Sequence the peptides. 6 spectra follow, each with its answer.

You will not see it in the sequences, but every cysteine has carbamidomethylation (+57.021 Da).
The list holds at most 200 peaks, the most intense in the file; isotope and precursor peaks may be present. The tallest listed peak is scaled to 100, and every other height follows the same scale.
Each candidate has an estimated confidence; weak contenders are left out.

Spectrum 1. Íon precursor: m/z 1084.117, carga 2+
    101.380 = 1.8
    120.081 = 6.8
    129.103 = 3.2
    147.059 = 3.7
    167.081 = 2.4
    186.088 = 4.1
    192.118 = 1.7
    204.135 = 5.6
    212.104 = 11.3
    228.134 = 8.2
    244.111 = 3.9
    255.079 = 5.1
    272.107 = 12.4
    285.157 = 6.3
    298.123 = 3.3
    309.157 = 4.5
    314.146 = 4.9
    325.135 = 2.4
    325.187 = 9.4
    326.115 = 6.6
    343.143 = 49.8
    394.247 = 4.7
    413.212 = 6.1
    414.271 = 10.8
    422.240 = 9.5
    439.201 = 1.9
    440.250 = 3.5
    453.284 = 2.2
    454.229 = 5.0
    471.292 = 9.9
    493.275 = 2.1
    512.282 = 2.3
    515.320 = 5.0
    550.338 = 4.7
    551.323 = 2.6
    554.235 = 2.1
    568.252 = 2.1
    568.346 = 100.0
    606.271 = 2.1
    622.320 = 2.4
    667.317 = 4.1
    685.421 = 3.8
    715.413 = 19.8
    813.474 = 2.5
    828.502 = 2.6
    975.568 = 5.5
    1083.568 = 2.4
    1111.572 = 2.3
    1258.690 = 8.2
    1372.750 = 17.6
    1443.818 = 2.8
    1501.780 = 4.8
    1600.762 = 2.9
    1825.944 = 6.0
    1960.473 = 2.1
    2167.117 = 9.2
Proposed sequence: VQGQVVLANFANIQGLTPIGK
Estimated confidence: confident
Other candidates: none
Chemical formula: C98H163N27O28
Bonds covered: 11 of 20
Marked peaks: 1372.750 [y13+] | 414.271 [y4+] | 228.134 [b2+] | 120.081 [imm. F] | 285.157 [b3+] | 413.212 [b4+] | 204.135 [y2+] | 515.320 [y5+] | 685.421 [y7+] | 129.103 [y1-H2O+] | 1443.818 [y14+] | 813.474 [y8+] | 512.282 [b5+]

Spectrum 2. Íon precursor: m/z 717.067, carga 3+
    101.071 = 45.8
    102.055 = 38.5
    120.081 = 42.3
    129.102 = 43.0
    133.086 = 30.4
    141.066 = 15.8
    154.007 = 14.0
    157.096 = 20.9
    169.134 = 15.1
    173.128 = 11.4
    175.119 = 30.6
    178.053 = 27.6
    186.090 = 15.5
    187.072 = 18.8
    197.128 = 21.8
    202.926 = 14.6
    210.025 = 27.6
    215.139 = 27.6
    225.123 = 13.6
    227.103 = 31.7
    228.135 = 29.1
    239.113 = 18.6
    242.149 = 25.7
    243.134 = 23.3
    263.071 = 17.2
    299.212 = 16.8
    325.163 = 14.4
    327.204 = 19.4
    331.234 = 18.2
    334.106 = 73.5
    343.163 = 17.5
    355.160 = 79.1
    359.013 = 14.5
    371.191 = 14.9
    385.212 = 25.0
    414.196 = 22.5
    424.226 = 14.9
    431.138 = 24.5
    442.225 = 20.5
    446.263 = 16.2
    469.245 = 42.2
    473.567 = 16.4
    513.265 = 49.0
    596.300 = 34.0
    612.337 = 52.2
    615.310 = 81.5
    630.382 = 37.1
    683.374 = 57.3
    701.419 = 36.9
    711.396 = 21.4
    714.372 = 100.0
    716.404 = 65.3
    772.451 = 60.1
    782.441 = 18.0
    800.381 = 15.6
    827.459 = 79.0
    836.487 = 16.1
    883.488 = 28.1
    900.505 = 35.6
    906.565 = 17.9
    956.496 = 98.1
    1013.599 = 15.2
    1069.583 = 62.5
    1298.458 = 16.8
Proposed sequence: VGAVDAVVAPEQLQAAALDLAK
Estimated confidence: confident
Other candidates: none
Chemical formula: C95H161N25O31
Bonds covered: 15 of 21
Marked peaks: 355.160 [int(PEQ)] | 772.451 [y8+] | 612.337 [b7+] | 513.265 [b6+] | 101.071 [imm. Q] | 129.102 [a2+] | 102.055 [imm. E] | 630.382 [y6+] | 701.419 [y7+] | 900.505 [y9+] | 596.300 [int(PEQLQ)] | 228.135 [b3+] | 883.488 [y9-NH3+] | 711.396 [b8+] | 157.096 [b2+] | 442.225 [b5+] | 327.204 [b4+] | 331.234 [y3+] | 782.441 [b9+] | 343.163 [int(GAVD)] | 446.263 [y4+] | 1013.599 [y10+] | 371.191 [int(EQL)] | 424.226 [b5-H2O+]

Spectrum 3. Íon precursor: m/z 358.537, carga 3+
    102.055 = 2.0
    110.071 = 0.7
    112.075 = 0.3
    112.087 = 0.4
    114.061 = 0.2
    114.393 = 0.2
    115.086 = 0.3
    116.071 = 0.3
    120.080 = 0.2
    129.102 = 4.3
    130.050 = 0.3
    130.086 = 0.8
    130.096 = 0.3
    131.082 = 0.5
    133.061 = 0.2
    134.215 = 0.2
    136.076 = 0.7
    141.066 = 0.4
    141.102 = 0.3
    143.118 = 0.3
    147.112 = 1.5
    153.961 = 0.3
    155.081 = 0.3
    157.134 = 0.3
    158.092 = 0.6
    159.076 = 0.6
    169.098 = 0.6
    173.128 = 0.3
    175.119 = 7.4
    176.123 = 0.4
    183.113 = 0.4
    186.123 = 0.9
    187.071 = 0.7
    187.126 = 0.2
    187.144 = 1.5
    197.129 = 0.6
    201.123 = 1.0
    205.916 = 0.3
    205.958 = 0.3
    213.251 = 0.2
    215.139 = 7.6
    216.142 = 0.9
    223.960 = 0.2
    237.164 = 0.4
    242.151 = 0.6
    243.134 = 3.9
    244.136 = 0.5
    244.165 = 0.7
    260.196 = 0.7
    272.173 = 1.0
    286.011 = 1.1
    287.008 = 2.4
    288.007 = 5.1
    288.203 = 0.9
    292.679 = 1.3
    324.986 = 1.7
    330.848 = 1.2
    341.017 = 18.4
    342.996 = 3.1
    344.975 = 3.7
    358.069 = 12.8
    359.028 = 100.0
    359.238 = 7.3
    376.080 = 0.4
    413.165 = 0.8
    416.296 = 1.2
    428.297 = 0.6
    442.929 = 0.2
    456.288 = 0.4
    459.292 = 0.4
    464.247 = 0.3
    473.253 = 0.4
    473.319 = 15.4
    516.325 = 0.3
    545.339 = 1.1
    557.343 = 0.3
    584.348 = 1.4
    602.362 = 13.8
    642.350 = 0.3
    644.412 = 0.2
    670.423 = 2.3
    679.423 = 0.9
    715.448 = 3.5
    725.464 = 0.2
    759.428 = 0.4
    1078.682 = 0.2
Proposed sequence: KGEDVEKLR
Estimated confidence: probable
Other candidates: none
Chemical formula: C45H80N14O16
Bonds covered: 8 of 8
Marked peaks: 175.119 [y1+] | 102.055 [imm. E] | 416.296 [y3+] | 545.339 [y4+] | 288.203 [y2+] | 186.123 [b2+] | 413.165 [b4-NH3+] | 169.098 [b2-NH3+] | 158.092 [y1-NH3+] | 176.123 [y1+ M+1] | 473.253 [y8++] | 759.428 [y6+] | 112.087 [imm. R-NH3] | 464.247 [y8-H2O++] | 187.126 [b2+ M+1] | 644.412 [y5+]

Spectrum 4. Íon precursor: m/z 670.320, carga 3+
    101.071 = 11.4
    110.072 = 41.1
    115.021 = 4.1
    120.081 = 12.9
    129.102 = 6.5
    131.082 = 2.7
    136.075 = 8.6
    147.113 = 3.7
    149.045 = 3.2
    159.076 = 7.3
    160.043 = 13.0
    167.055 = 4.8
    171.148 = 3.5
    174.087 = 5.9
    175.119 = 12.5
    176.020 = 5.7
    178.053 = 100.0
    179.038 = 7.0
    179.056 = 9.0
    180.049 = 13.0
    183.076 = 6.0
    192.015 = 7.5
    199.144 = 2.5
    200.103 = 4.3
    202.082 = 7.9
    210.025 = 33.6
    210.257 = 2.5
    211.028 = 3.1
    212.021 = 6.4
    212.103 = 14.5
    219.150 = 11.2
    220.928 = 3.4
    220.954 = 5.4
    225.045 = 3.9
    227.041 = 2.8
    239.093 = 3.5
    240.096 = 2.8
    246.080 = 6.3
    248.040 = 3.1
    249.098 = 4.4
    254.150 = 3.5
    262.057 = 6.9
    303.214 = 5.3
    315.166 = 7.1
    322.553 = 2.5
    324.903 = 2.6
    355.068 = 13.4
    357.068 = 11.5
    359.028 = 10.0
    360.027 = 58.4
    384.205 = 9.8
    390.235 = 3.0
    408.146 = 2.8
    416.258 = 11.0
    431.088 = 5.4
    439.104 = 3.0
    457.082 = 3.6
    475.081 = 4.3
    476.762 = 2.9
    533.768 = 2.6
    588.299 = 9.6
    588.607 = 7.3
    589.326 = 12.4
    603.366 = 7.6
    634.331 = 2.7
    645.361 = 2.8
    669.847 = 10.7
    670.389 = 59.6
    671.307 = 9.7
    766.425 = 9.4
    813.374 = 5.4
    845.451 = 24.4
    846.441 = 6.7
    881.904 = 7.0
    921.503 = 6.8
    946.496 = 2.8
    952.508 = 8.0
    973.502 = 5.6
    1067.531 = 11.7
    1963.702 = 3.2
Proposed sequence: VFHEEEQHQGSIGDQIR
Estimated confidence: probable
Other candidates: none
Chemical formula: C85H129N27O30
Bonds covered: 7 of 16
Marked peaks: 110.072 [imm. H] | 845.451 [y8+] | 120.081 [imm. F] | 175.119 [y1+] | 101.071 [imm. Q] | 219.150 [a2+] | 416.258 [y3+] | 384.205 [b3+] | 588.299 [y5+] | 315.166 [int(GSIG)] | 881.904 [y15++] | 973.502 [y9+] | 813.374 [y14++]

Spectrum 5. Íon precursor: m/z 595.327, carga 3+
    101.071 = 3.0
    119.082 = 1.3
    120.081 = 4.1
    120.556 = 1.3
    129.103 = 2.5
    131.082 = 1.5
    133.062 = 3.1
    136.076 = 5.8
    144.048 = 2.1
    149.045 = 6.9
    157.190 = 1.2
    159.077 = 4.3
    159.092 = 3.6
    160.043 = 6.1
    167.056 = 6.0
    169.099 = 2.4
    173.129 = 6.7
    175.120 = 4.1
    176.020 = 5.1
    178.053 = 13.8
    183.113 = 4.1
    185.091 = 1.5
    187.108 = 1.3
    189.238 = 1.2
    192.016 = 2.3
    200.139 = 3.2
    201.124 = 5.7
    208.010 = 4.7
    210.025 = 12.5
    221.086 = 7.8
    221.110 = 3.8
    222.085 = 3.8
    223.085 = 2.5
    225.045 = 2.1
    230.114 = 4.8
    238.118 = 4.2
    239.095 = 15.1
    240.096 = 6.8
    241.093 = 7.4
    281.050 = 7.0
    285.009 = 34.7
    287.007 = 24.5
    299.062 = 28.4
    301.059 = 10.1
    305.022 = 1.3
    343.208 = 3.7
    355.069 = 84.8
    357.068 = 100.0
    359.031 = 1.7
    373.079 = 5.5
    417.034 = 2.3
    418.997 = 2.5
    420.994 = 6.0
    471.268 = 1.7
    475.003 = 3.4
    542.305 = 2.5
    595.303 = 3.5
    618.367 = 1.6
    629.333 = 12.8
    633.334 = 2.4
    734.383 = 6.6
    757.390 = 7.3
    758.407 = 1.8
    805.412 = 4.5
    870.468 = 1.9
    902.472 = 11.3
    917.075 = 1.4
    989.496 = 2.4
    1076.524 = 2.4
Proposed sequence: TGITVTQVNIQSAQAPR
Estimated confidence: probable
Other candidates: none
Chemical formula: C75H130N24O26
Bonds covered: 8 of 16
Marked peaks: 629.333 [y6+] | 757.390 [y7+] | 159.077 [b2+] | 175.120 [y1+] | 343.208 [y3+] | 101.071 [imm. Q] | 542.305 [y5+] | 870.468 [y8+] | 471.268 [y4+] | 131.082 [a2+]

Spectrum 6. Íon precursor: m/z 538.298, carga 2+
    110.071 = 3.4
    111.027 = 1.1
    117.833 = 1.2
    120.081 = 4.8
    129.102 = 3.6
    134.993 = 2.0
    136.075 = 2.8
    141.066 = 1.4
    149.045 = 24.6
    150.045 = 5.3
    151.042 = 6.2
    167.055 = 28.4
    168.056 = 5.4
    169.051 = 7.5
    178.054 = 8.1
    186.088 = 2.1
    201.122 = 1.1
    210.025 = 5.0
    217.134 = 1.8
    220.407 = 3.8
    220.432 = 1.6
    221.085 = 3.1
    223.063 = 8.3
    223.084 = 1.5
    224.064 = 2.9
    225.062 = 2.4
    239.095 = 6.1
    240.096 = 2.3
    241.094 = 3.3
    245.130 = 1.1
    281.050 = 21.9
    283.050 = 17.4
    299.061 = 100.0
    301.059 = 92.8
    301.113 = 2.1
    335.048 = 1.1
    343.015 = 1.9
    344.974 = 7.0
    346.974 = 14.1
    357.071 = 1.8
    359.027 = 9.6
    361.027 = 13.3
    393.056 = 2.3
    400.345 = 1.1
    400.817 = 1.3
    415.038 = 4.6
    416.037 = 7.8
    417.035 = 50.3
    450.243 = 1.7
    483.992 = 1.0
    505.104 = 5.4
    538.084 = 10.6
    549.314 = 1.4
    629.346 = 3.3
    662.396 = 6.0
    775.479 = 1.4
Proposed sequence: ANDILVFQR
Estimated confidence: probable
Other candidates: none
Chemical formula: C48H78N14O14
Bonds covered: 5 of 8
Marked peaks: 662.396 [y5+] | 120.081 [imm. F] | 301.113 [b3+] | 186.088 [b2+] | 450.243 [y3+] | 775.479 [y6+] | 549.314 [y4+]

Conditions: The digesting enzyme was trypsin. The instrument used was Orbitrap Fusion. These are deconvoluted peaks, so an ion of higher charge, the precursor included, can appear at its 1+ m/z.